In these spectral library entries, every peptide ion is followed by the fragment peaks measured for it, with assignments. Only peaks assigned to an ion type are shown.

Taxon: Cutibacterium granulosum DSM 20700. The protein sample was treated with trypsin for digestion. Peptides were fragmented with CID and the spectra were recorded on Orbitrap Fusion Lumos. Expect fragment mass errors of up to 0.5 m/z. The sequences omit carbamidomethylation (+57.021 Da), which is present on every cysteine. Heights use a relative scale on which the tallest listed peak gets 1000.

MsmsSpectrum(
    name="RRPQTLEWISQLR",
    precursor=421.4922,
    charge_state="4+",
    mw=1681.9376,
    peakList={252.30: (99, "y4++"), 288.23: (48, "y2"), 308.83: (41, "y5++"), 394.52: (129, "b9+++"), 416.28: (97, "y3"), 417.24: (12, "y3 iso1"), 441.38: (127, "b7++"), 486.33: (21, "y4-NH3"), 503.35: (1000, "y4"), 504.33: (200, "y4 iso1"), 534.44: (992, "b8++"), 591.03: (318, "b9++"), 598.35: (21, "y5-H2O"), 616.37: (41, "y5")}
)
Match confidence: almost certain

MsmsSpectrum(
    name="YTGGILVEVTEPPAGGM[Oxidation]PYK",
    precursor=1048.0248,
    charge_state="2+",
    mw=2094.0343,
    peakList={407.29: (36, "y3"), 605.46: (37, "b6"), 668.34: (42, "y6"), 686.34: (49, "b7-H2O"), 704.39: (70, "b7"), 815.46: (36, "b8-H2O"), 833.46: (38, "b8"), 914.62: (47, "b9-H2O"), 915.70: (19, "b9-H2O iso1"), 932.66: (128, "b9"), 933.52: (1000, "y9"), 934.50: (271, "y9 iso1"), 1015.65: (65, "b10-H2O"), 1033.71: (36, "b10"), 1034.56: (19, "b10 iso1"), 1062.53: (104, "y10"), 1063.55: (44, "y10 iso1"), 1144.64: (167, "b11-H2O"), 1145.65: (92, "b11-H2O iso1"), 1162.70: (271, "b11"), 1163.67: (303, "y11"), 1164.67: (34, "y11 iso1"), 1259.72: (14, "b12"), 1262.70: (82, "y12"), 1263.64: (25, "y12 iso1"), 1391.70: (102, "y13"), 1392.76: (66, "y13 iso1"), 1427.84: (21, "b14"), 1490.78: (37, "y14"), 1491.72: (18, "y14 iso1"), 1603.91: (31, "y15"), 1688.86: (27, "b17")}
)
Match confidence: almost certain

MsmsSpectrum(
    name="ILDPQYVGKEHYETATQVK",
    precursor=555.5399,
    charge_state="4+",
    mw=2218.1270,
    peakList={199.16: (320, "a2"), 227.21: (316, "b2"), 342.13: (143, "b3"), 550.48: (271, "b5-NH3"), 567.25: (21, "b5"), 627.02: (434, "y16+++"), 647.51: (54, "y6"), 665.18: (1000, "y17+++"), 703.09: (422, "y18+++"), 730.60: (50, "b6"), 776.38: (23, "y7"), 827.17: (23, "y14++")}
)
Match confidence: almost certain

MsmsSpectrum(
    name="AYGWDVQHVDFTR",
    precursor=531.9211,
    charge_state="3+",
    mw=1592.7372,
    peakList={207.08: (225, "a2"), 235.09: (168, "b2"), 292.09: (31, "b3"), 478.20: (42, "b4"), 501.53: (27, "y8++"), 559.00: (91, "y9++"), 652.12: (64, "y10++"), 680.60: (1000, "y11++")}
)
Match confidence: almost certain